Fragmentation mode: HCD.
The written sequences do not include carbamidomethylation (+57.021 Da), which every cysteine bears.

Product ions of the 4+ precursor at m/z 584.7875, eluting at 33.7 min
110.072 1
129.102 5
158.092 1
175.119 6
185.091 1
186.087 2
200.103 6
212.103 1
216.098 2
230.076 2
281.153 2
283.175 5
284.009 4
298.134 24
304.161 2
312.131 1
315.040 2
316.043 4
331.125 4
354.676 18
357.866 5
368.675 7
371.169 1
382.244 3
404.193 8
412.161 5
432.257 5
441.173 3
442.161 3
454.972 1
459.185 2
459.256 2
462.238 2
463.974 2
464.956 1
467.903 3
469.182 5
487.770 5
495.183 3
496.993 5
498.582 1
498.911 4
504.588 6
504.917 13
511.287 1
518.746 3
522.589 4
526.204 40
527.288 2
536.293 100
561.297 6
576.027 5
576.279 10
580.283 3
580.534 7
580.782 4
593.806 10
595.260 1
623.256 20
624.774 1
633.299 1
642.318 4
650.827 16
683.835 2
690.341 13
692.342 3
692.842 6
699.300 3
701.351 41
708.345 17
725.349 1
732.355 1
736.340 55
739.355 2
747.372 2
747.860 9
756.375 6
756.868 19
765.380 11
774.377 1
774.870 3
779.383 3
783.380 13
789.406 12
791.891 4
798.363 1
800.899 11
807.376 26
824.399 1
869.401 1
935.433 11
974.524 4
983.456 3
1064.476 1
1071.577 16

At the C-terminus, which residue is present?
Arginine [R].

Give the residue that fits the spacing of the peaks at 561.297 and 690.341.
The spacing of 129.044 matches glutamate (E), whose residue mass is 129.043.

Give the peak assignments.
{"175.119": "y1", "304.161": "y2", "432.257": "y3", "561.297": "y4", "281.153": "y4^2", "690.341": "y5", "789.406": "y6", "459.256": "y7^2", "974.524": "y8", "487.770": "y8^2", "1071.577": "y9", "536.293": "y9^2", "357.866": "y9^3", "593.806": "y10^2", "650.827": "y11^2", "701.351": "y12^2", "467.903": "y12^3", "765.380": "y13^2", "800.899": "y14^2", "412.161": "b3", "469.182": "b4", "526.204": "b5", "623.256": "b6", "312.131": "b6^2", "736.340": "b7", "368.675": "b7^2", "807.376": "b8", "404.193": "b8^2", "935.433": "b9", "518.746": "b10^2", "158.092": "y1-NH3", "527.288": "y9-H2O^2", "692.342": "y12-H2O^2", "692.842": "y12-NH3^2", "756.375": "y13-H2O^2", "756.868": "y13-NH3^2", "791.891": "y14-H2O^2", "595.260": "a6", "708.345": "a7", "580.283": "precursor-H2O^4", "580.534": "precursor-NH3^4", "779.383": "precursor^3", "200.103": "internal-AQ", "212.103": "internal-GGP", "216.098": "internal-TN", "230.076": "internal-ND", "283.175": "internal-PGK", "331.125": "internal-TND", "382.244": "internal-PGKV", "459.185": "internal-QTND", "511.287": "internal-PLAQT", "110.072": "H immonium", "580.782": "precursor-NH3^4+i"}

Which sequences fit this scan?
1. [Gln->pyro-Glu]-QYHGGPLAQTNDPGKVEEKER, probability 0.99

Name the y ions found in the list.
y1, y2, y3, y4, y5, y6, y7, y8, y9, y10, y11, y12, y13 and y14.

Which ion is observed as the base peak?
That peak, m/z 536.293, is y9^2: the last 9 residues (PGKVEEKER), charge 2+.

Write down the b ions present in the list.
b3, b4, b5, b6, b7, b8, b9 and b10.

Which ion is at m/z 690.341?
That's y5 at m/z 690.341, in other words the last 5 residues (EEKER), charge 1+.